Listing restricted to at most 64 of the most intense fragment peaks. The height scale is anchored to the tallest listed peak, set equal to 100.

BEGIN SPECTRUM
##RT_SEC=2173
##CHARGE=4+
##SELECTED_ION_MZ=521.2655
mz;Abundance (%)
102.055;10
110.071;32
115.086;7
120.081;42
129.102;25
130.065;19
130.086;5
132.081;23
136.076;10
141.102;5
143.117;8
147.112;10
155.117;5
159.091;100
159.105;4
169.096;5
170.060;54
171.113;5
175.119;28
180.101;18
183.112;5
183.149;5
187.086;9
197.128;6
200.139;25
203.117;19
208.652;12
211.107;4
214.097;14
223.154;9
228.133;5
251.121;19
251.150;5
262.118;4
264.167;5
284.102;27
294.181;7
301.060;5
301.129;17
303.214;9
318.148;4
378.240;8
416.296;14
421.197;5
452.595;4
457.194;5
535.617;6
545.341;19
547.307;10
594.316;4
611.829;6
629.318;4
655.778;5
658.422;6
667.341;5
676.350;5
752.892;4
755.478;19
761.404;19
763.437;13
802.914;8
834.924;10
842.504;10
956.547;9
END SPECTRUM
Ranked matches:
1. WNIM(ox)GLEEHNSPLELKR (confidence 99%)
Mods: oxidation on M4 | Elemental formula: C91H144N26O28S | Theoretical neutral mass: 2081.0364 Da | Precursor error: -1.7 ppm | Explained intensity: 53% | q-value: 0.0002 | Protein: Complement C5 isoform X1 (c5, A0A1S3PRG9) | Residues: 1046-1062 | Protein's organism: Salmo salar | Measured neutral mass: 2081.033 Da | Residues the ladder does not order: W1-N2, G5-L6
Identified fragments: 175.119 is y1; 303.214 is y2; 416.296 is y3; 208.652 is y3(2+); 545.341 is y4; 658.422 is y5; 755.478 is y6; 378.240 is y6(2+); 842.504 is y7; 956.547 is y8; 547.307 is y9(2+); 611.829 is y10(2+); 676.350 is y11(2+); 761.404 is y13(2+); 834.924 is y14(2+); 301.129 is b2; 200.139 is y3-NH3(2+); 264.167 is y4-H2O(2+); 667.341 is y11-H2O(2+); 752.892 is y13-NH3(2+); 284.102 is b2-NH3; 655.778 is b11-NH3(2+); 143.117 is internal GL-CO; 171.113 is internal GL; 228.133 is internal NI; 318.148 is internal IM(ox)G; 102.055 is immonium E; 110.071 is immonium H; 159.091 is immonium W

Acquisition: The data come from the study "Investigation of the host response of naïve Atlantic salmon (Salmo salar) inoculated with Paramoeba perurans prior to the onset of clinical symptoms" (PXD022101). Species sampled: Salmo salar. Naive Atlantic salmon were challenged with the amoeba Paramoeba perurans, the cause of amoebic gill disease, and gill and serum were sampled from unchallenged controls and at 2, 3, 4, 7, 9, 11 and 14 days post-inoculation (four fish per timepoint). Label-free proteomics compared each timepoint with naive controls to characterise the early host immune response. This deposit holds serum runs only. The sample: material: blood serum. Peptides were generated by digestion with trypsin. Instrument: Q Exactive (fragmentation by HCD).